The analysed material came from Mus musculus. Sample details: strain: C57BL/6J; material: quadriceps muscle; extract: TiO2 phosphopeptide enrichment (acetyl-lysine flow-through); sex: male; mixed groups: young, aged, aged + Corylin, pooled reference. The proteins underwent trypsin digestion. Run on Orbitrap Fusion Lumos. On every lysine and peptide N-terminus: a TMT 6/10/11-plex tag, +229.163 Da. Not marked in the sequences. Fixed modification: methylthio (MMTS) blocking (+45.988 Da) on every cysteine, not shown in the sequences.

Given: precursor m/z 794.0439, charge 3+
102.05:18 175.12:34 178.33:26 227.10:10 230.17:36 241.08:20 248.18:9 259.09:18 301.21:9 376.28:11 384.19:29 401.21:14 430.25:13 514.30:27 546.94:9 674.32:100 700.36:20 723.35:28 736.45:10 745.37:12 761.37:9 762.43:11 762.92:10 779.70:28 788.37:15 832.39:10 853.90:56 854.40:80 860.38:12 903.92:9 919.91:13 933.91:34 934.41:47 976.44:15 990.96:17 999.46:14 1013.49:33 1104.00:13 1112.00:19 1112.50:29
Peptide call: AEEN[+0.9840]GERYSTPSEGEIPER
Confidence: 99%
Lower-ranked matches: none close
Intensity explained: 70% | Protein: Isoform 3 of Titin (Ttn, A2ASS6-3) | Location: 4914-4932 | Taxon: Mus musculus
Fragment annotation:
102.05 18 Imm-E
175.12 34 y1
178.33 26 ?
227.10 10 PE internal
230.17 36 cleaved tag
241.08 20 EE-H2O internal
248.18 9 ?
259.09 18 EE internal
301.21 9 b1
376.28 11 ?
384.19 29 y3-NH3
401.21 14 y3
430.25 13 b2
514.30 27 y4
546.94 9 ?
674.32 100 b4
700.36 20 y6
723.35 28 ?
736.45 10 ?
745.37 12 ?
761.37 9 ?
762.43 11 ?
762.92 10 ?
779.70 28 ?
788.37 15 precursor-NH3 3+
832.39 10 a6
853.90 56 y15 2+
854.40 80 y15 2+ 13C
860.38 12 b6
903.92 9 ?
919.91 13 ?
933.91 34 b15 2+
934.41 47 b15 2+ 13C
976.44 15 ?
990.96 17 ?
999.46 14 b7-NH3
1013.49 33 y9
1104.00 13 ?
1112.00 19 ?
1112.50 29 ?